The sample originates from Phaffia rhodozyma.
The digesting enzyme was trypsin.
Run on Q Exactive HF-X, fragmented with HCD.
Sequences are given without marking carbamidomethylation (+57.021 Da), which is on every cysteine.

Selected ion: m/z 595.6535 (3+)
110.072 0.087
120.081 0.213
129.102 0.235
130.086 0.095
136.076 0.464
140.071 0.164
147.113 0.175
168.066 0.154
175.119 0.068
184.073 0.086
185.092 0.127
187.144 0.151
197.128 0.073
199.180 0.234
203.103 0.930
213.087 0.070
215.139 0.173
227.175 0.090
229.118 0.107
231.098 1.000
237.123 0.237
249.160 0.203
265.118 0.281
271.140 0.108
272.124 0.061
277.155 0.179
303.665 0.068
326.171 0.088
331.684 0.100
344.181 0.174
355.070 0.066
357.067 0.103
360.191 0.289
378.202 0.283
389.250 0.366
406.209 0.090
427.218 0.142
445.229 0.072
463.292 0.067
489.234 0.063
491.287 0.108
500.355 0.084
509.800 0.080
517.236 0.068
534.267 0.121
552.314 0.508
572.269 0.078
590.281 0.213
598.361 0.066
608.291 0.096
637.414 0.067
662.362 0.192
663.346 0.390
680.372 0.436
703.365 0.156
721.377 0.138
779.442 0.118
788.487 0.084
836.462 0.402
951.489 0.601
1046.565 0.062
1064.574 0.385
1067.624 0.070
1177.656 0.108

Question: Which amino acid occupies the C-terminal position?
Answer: Lysine, symbol K.

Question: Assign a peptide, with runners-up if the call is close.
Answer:
1. TELTYLLDGVQYK(+114.04)K (0.99)

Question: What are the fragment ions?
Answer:
y(1): 147.113
y(2): 389.250
y(3): 552.314
y(4): 680.372
y(5): 779.442
y(6): 836.462
y(7): 951.489
y(8): 1064.574
y(9): 1177.656
b(2): 231.098
b(3): 344.181
b(4): 445.229
b(5): 608.291
b(6): 721.377
y(1)-H2O: 129.102
y(1)-NH3: 130.086
y(4)-H2O: 662.362
y(4)-NH3: 663.346
y(8)-H2O: 1046.565
b(2)-H2O: 213.087
b(3)-H2O: 326.171
b(4)-H2O: 427.218
b(5)-H2O: 590.281
b(6)-H2O: 703.365
a(2): 203.103
int(LT-CO): 187.144
int(LT-H2O): 197.128
int(LL-CO): 199.180
int(LT): 215.139
int(LL): 227.175
int(LD): 229.118
int(TY-CO): 237.123
int(YL-CO): 249.160
int(TY): 265.118
int(DGV): 272.124
int(YL): 277.155
int(LTY-H2O): 360.191
int(LTY): 378.202
int(YK(+114.04)): 406.209
int(LTYL): 491.287
int(QYK(+114.04)): 534.267
Imm-Y: 136.076

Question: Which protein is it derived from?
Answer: Uncharacterized protein (A0A0F7SSC0), residues 50 to 63.